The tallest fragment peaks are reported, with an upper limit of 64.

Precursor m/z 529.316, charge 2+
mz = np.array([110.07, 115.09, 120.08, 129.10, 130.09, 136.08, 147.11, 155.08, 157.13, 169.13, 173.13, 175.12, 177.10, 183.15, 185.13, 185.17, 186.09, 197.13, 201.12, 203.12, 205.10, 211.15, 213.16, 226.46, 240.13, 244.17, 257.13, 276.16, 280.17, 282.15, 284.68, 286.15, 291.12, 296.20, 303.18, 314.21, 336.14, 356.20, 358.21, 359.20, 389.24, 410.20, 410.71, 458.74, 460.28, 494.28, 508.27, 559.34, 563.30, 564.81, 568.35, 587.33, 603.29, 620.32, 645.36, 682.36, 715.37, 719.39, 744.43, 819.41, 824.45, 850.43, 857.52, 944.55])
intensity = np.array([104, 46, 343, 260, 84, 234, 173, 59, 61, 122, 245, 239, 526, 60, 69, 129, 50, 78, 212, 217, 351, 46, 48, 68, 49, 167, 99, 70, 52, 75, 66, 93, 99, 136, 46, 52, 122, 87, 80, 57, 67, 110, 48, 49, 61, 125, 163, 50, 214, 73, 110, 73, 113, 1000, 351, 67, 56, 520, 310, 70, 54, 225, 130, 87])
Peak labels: y1 (147.11); y2 (276.16); y3 (389.24); y4 (460.28); y6 (645.36); y7 (744.43); y8 (857.52); y9 (944.55); b2 (201.12); b3 (314.21); y1-H2O (129.10); y1-NH3 (130.09); b3-H2O (296.20); a2 (173.13); GQA internal (257.13); VGQA internal (356.20)
Putative peptide: LSIVGQAIEK, probability 0.99
Chemical formula: C47H84N12O15
Theoretical neutral mass: 1056.6179 Da
Share of listed intensity explained: 26%
Backbone bonds with an ion: 8 of 9
Neutral mass: 1056.617 Da
Residues the ladder does not order: G5-Q6
Probable second peptide in the scan: GFMVGPYQR/2 at m/z 527.76, with y1 (175.12); b2 (205.10); y2 (303.18); b3 (336.14); y4 (563.30); y5 (620.32); y6 (719.39); y7 (850.43)

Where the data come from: enzyme=trypsin. For these spectra the fragmentation method was HCD.